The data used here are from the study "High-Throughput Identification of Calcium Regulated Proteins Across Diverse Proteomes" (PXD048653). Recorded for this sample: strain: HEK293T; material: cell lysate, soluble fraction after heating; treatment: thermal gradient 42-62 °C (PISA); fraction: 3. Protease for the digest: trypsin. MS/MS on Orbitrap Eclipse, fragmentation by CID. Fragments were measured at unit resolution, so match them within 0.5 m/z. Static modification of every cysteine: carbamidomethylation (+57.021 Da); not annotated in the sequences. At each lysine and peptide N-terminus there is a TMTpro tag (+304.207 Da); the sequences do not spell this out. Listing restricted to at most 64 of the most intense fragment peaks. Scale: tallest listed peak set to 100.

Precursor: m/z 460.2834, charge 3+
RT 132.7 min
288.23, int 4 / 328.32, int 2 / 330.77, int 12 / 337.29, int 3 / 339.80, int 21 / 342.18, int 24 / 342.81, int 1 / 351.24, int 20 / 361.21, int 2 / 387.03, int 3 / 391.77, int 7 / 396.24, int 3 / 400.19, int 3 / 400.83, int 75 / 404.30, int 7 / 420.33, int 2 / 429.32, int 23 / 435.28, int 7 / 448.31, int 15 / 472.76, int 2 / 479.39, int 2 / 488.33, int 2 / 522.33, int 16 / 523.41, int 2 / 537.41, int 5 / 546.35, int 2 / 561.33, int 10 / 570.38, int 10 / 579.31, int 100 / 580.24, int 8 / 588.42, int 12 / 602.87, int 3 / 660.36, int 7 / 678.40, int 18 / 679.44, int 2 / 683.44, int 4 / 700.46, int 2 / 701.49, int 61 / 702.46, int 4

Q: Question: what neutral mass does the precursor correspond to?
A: Subtract 1.00728 from the m/z and multiply the result by 3: 1377.828 Da.

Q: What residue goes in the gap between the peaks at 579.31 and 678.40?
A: Gap 99.09: valine (V), residue mass 99.07.

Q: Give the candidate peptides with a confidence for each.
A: VPSLVGSFIR
ID confidence: secure

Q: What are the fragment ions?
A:
m/z 288.23: y2
m/z 435.28: y3
m/z 522.33: y4
m/z 579.31: y5
m/z 678.40: y6
m/z 339.80: y6^2+
m/z 396.24: y7^2+
m/z 488.33: y9^2+
m/z 404.30: b1
m/z 588.42: b3
m/z 701.49: b4
m/z 351.24: b4^2+
m/z 400.83: b5^2+
m/z 429.32: b6^2+
m/z 602.87: b9^2+
m/z 561.33: y5-H2O
m/z 660.36: y6-H2O
m/z 330.77: y6-H2O^2+
m/z 570.38: b3-H2O
m/z 683.44: b4-H2O
m/z 391.77: b5-H2O^2+
m/z 420.33: b6-H2O^2+
m/z 537.41: b8-H2O^2+
m/z 523.41: y4 13C
m/z 580.24: y5 13C
m/z 679.44: y6 13C
m/z 702.46: b4 13C

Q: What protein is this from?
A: Glutathione S-transferase omega-1 (GSTO1, P78417), residues 123 to 132.

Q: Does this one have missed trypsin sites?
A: There are none.

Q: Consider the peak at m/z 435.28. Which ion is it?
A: Ion y3 is the peak at m/z 435.28: the last 3 residues (FIR), charge 1+.